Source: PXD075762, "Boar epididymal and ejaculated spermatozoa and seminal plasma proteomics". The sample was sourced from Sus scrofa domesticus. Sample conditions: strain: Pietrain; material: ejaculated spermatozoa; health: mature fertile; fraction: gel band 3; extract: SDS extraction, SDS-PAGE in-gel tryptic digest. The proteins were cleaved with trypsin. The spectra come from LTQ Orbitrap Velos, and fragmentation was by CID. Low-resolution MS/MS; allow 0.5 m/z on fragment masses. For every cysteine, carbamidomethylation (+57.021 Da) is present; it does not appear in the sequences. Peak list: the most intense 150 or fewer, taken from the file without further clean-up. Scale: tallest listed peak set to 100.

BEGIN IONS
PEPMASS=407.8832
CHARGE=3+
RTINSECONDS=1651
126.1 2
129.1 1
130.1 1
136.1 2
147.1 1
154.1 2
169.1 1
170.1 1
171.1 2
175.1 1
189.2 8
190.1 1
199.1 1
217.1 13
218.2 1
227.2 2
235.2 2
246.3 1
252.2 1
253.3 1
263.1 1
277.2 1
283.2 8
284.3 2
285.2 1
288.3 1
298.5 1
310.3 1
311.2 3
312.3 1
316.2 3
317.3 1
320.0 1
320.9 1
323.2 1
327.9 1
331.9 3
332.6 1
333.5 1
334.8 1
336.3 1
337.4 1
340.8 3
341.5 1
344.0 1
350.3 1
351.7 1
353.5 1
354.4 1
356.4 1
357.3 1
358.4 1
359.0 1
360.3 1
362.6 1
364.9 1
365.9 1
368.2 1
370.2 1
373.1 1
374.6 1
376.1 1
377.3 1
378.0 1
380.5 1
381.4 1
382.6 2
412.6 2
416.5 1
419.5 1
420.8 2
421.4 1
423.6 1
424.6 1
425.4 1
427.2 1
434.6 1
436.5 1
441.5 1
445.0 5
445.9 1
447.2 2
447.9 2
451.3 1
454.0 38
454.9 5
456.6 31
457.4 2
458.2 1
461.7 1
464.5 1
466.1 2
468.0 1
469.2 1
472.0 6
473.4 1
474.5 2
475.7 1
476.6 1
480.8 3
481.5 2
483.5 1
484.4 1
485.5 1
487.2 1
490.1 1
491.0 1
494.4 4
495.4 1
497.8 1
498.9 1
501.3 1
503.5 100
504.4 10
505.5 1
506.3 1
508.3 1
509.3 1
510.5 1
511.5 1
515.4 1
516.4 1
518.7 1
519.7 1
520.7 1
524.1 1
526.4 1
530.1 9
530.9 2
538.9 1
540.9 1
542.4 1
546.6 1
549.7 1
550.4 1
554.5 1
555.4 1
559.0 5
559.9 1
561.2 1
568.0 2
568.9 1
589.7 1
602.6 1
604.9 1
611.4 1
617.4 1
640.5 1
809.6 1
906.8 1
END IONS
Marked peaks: 503.5 y8²⁺ | 454.0 y7²⁺ | 456.6 b8²⁺ | 217.1 b2 | 530.1 b9-NH3²⁺ | 189.2 a2 | 559.0 y9-H2O²⁺ | 494.4 y8-H2O²⁺ | 331.9 y5-H2O²⁺ | 316.2 b3 | 340.8 y5²⁺ | 136.1 Y immonium | 568.0 y9²⁺
ID: SEVPEEKLYK - highly likely
Modified residues: none | Molecular formula: C55H88N12O19 | Calculated monoisotopic mass: 1220.6289 Da | Matched intensity: 58% | Cleavages seen: 5 of 9 | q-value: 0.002 | Residues the ladder does not order: P4-E5, E6-L8, Y9-K10